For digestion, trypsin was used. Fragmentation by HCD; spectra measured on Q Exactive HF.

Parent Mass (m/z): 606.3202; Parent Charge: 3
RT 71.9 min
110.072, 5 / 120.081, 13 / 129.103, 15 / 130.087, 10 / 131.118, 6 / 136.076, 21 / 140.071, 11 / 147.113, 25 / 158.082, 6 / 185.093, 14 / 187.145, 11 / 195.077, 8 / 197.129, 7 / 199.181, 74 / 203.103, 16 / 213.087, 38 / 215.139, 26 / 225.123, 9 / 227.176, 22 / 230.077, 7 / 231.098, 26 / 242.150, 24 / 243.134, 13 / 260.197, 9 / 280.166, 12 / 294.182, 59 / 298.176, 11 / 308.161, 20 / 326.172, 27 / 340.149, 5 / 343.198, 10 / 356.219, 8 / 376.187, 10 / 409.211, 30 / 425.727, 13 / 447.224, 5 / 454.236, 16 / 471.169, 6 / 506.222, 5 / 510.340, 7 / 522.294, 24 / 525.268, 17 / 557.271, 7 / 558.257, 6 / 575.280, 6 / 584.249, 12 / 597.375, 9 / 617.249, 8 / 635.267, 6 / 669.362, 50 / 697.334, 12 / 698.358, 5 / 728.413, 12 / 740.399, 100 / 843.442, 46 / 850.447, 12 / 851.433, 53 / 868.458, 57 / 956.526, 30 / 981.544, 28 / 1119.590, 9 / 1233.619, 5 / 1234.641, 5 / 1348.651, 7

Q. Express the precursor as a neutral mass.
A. Take the m/z, subtract 1.00728, multiply what remains by 3, and you get 1815.939 Da.

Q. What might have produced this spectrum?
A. IIELDNYIN(+0.98)MSHIIK
Confidence: 99%
Lower-ranked matches: none in contention

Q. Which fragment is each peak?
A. [(199.181, "a2"), (843.442, "y7"), (956.526, "y8"), (147.113, "y1"), (227.176, "b2"), (136.076, "imm. Y"), (129.103, "y1-H2O"), (728.413, "y6"), (187.145, "y3++"), (130.087, "y1-NH3"), (1119.590, "y9"), (260.197, "y2"), (597.375, "y5"), (356.219, "b3"), (1348.651, "y11"), (510.340, "y4"), (471.169, "internal N(+0.98)MSH"), (110.072, "imm. H"), (506.222, "internal LDNY")]